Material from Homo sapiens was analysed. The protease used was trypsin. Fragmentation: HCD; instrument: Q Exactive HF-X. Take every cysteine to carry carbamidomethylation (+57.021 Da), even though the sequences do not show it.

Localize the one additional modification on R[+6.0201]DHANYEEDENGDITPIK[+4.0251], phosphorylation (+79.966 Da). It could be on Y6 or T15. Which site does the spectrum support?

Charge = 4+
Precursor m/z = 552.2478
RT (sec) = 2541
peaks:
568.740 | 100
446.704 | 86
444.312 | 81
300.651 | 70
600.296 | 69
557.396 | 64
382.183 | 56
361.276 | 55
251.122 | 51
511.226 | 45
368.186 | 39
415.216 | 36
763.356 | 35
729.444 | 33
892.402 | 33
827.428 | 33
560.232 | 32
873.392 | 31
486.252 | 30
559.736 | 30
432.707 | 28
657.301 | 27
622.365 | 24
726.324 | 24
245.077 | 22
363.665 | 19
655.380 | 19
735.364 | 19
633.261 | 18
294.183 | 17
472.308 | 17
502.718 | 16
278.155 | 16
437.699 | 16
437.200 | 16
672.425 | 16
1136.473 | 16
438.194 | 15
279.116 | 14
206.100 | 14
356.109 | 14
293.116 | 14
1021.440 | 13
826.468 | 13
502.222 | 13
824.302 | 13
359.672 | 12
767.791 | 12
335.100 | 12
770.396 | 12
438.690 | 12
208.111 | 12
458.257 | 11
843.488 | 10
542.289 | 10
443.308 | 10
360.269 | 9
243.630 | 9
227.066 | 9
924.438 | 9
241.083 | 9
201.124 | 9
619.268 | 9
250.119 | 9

The fragment evidence, b6++ at 382.183, b7++ at 446.704 and b9++ at 568.740, agrees with T15 but not with Y6. Localized to T15: R[+6.0201]DHANYEEDENGDIT[+79.9663]PIK[+4.0251].

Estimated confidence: 0.99
Fragment assignments: b9++ = 568.740, b7++ = 446.704, y4-H3PO4 = 444.312, b5++ = 300.651, b5 = 600.296, y5-H3PO4 = 557.396, b6++ = 382.183, y3 = 361.276, b8++ = 511.226, b3 = 415.216, b6 = 763.356, y7-H3PO4 = 729.444, b7 = 892.402, y7 = 827.428, b9-NH3++ = 560.232, b4 = 486.252, b9-H2O++ = 559.736, internal ED = 245.077, y5 = 655.380, a6 = 735.364, b10++ = 633.261, b8-NH3++ = 502.718, b2 = 278.155, b7-H2O++ = 437.699, y6-H3PO4 = 672.425, b9 = 1136.473, b7-NH3++ = 438.194, internal YE = 293.116, b8 = 1021.440, b8-H2O++ = 502.222, b13-NH3++ = 767.791, y6 = 770.396, b3++ = 208.111, a4 = 458.257, y8-H3PO4 = 843.488, y4 = 542.289, b4++ = 243.630, internal ED-H2O = 227.066, y8-NH3 = 924.438